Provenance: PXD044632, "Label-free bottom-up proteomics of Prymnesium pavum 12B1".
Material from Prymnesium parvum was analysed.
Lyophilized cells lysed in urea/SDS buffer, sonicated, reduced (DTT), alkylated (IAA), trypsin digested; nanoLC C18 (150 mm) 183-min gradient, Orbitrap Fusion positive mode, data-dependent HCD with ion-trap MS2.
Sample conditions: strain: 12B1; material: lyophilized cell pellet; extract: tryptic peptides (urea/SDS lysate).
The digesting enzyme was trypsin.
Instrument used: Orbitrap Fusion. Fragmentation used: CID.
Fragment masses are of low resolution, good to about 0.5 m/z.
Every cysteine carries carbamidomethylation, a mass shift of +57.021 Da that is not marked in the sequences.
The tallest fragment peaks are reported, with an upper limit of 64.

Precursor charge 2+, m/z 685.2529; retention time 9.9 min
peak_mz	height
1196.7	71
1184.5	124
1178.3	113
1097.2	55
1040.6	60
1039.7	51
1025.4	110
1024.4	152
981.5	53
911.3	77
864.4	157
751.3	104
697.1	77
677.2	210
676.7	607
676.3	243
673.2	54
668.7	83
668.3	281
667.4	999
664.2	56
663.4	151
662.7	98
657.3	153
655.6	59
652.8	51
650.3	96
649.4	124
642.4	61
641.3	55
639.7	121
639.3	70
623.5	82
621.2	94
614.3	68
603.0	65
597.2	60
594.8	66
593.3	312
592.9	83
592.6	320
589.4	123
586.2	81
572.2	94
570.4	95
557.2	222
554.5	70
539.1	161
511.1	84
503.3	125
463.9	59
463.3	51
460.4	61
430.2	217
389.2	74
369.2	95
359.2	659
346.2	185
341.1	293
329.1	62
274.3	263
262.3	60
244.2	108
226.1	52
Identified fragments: y2+ +VR (274.3) | y3+ +D (389.2) | y4+ +N (503.3) | y5+ +C (663.4) | y7+ +NS (864.4) | y8+ +C (1024.4) | y9+ +C (1184.5) | y9++ (592.6) | b3+ +GQC (346.2) | b3-NH3+ (329.1) | b10-NH3+ (1178.3) | parent-H2O++ (676.3) | y5+ 13C (664.2) | y8+ 13C (1025.4)
Best match: GQCCNSCNDVR (0.99)
Modified residues: only the fixed ones | Formula: C48H80N20O21S3 | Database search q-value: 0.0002 | Taxon: Prymnesium parvum | Observed mass: 1368.491 Da | Stretches of unproven order: G1-Q2, N5-S6, V10-R11